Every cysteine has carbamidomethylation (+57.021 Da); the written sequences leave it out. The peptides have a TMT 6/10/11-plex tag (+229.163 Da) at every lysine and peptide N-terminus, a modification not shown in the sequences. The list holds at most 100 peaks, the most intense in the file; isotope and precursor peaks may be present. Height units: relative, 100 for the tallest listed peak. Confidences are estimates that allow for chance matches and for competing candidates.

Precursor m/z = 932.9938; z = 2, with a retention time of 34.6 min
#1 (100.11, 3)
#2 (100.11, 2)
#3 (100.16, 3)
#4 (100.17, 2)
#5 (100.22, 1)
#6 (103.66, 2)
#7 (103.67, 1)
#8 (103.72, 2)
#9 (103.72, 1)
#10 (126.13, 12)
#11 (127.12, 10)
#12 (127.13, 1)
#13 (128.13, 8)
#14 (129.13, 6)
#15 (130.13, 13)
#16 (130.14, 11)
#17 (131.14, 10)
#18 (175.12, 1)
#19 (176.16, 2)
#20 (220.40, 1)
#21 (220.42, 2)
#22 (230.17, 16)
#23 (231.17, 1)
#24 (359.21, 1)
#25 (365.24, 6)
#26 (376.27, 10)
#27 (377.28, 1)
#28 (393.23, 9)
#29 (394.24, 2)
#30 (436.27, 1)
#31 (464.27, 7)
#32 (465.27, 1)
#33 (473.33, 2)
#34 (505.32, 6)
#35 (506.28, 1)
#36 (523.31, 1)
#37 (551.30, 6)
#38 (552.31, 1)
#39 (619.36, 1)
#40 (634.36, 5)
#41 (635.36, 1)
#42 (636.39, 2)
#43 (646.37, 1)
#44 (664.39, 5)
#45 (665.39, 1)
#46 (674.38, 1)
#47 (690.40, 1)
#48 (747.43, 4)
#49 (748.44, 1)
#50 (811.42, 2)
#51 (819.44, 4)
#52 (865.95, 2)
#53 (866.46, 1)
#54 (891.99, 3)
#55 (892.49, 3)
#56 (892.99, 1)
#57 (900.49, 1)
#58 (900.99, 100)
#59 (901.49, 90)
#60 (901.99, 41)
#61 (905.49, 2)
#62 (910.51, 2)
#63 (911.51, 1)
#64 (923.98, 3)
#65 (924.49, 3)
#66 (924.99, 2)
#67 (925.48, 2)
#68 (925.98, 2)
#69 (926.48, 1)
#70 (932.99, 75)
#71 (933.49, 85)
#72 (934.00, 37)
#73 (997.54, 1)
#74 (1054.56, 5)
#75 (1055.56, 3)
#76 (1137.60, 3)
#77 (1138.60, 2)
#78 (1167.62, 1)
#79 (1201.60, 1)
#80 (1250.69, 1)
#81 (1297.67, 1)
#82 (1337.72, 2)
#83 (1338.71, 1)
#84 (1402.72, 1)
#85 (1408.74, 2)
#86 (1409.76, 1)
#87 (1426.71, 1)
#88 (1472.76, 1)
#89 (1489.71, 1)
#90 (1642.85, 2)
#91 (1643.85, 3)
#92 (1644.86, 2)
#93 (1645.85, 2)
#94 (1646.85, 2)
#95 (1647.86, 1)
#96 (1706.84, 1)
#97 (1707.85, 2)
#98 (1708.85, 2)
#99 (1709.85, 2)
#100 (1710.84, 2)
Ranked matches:
#1 YASLM[Oxidation]GSYIEEK - 99%
PTMs: oxidation on M5
Molecular formula: C78[13C]8H135N15[15N]2O26S
Monoisotopic mass: 1863.9694 Da
Matched intensity: 88%
Neutral mass: 1863.973 Da
Order not fixed by the main ion series: Y8-I9
Peak identities:
reporter 126.13
reporter 127.12
reporter 127.13
reporter 128.13
reporter 129.13
reporter 130.13
reporter 130.14
reporter 131.14
tag ion 230.17
tag ion 13C 231.17
a1 365.24
y1 376.27
y1 13C 377.28
b1 393.23
b1 13C 394.24
a2 436.27
b2 464.27
b2 13C 465.27
y2 505.32
a3 523.31
b3 551.30
b3 13C 552.31
y3 634.36
y3 13C 635.36
a4 636.39
b4-H2O 646.37
b4 664.39
b4 13C 665.39
b5 811.42
prec-CH4SO(2+) 900.99
prec-CH4SO(2+) 13C 901.49
prec-CH4SO(2+) 13C2 901.99
y5 910.51
y5 13C 911.51
prec-H2O(2+) 923.98
prec-H2O(2+) 13C 924.49
prec-H2O(2+) 13C2 924.99
prec(2+) 932.99
prec(2+) 13C 933.49
prec(2+) 13C2 934.00
y6 997.54
y7 1054.56
y7 13C 1055.56
y8-CH4SO 1137.60
y8-CH4SO 13C 1138.60
b9-CH4SO 1167.62
y8 1201.60
y9-CH4SO 1250.69
y10-CH4SO 1337.72
y10-CH4SO 13C 1338.71
y11-CH4SO 1408.74
y11-CH4SO 13C 1409.76
y11 1472.76
b11 1489.71

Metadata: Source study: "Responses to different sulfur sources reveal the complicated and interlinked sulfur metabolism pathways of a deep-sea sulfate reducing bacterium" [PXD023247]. The sample comes from Oceanidesulfovibrio marinus. The sample: run type: fraction series; strain: CS1; material: cells. The proteins underwent trypsin digestion. Precursors were fragmented using HCD; instrument: Q Exactive Plus.